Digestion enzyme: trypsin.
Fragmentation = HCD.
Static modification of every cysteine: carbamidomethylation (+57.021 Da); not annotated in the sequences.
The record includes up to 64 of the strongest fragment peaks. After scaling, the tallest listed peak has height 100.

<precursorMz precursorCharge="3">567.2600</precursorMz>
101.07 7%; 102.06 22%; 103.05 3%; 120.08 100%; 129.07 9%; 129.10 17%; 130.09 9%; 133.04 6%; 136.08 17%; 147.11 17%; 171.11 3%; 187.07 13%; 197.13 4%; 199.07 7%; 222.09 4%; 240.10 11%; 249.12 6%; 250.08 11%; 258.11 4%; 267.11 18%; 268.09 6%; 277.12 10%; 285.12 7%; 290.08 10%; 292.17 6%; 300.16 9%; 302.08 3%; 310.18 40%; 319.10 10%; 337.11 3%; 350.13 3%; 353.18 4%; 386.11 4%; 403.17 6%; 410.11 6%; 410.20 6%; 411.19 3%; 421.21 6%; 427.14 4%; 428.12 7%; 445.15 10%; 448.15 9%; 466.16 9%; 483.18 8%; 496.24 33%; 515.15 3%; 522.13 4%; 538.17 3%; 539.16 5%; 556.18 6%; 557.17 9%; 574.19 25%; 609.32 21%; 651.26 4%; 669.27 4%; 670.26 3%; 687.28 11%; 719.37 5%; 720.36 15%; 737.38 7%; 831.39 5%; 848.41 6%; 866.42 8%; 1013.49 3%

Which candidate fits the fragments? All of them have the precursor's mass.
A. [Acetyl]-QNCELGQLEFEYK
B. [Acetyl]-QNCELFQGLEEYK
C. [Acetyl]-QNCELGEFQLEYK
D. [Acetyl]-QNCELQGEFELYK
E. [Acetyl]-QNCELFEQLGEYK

Best fit: E
Matched b and y ions per candidate: 7 for A, 8 for B, 7 for C, 7 for D and 11 for E.

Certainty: high
Peak labels: {"101.07": "immonium Q", "102.06": "immonium E", "120.08": "immonium F", "129.10": "y1-H2O+", "130.09": "y1-NH3+", "133.04": "immonium C(cam)", "136.08": "immonium Y", "147.11": "y1+", "171.11": "internal LG", "187.07": "internal GE", "240.10": "internal EQ-H2O", "249.12": "internal FE-CO", "258.11": "internal EQ", "267.11": "b2-H2O+", "268.09": "b2-NH3+", "277.12": "internal FE", "285.12": "b2+", "290.08": "internal CE", "292.17": "y2-H2O+", "300.16": "internal LGE", "310.18": "y2+", "350.13": "internal GEY", "403.17": "internal CEL", "421.21": "y3-H2O+", "427.14": "b3-H2O+", "428.12": "b3-NH3+", "445.15": "b3+", "496.24": "y4+", "556.18": "b4-H2O+", "557.17": "b4-NH3+", "574.19": "b4+", "609.32": "y5+", "669.27": "b5-H2O+", "670.26": "b5-NH3+", "687.28": "b5+", "719.37": "y6-H2O+", "720.36": "y6-NH3+", "737.38": "y6+", "848.41": "y7-H2O+", "866.42": "y7+", "1013.49": "y8+"}